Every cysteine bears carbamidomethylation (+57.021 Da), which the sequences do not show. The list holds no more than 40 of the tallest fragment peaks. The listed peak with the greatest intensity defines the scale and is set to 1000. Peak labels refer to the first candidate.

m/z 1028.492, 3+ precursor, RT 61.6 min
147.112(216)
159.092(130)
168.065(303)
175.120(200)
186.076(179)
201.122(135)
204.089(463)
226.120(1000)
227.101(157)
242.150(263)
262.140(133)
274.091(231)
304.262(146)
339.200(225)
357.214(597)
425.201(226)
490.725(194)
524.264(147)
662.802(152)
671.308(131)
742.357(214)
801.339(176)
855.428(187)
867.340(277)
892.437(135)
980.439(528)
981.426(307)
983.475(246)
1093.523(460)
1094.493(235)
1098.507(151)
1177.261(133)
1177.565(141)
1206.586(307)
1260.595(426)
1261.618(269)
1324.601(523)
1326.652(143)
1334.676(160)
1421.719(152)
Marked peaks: 147.112 (y1); 262.140 (y2); 425.201 (y3); 524.264 (y4); 742.357 (y6); 855.428 (y7); 983.475 (y9); 1098.507 (y10); 1324.601 (y12); 662.802 (y12++); 867.340 (b7); 980.439 (b8); 490.725 (b8++); 1093.523 (b9); 1206.586 (b10); 1334.676 (b11); 242.150 (int. GAL); 339.200 (int. PQL)
Peptide: FHGTCTYILLQSPQLPEDGALM[Oxidation]AVYDK
Confidence: 90%
Formula: C138H211N33O43S2
Monoisotopic mass: 3082.4780 Da
Intensity explained: 44%
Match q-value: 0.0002
Protein's organism: Homo sapiens
Precursor neutral mass: 3082.454 Da
Residues the ladder does not order: F1-Y7, S12-L15, P16-E17, G19-A20, M22-A23

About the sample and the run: The sample was obtained from Homo sapiens. Sample conditions: material: seminal plasma; clinical group: healthy normozoospermic fertile. The proteins were cleaved with trypsin. Tandem mass spectra were obtained on Q Exactive HF.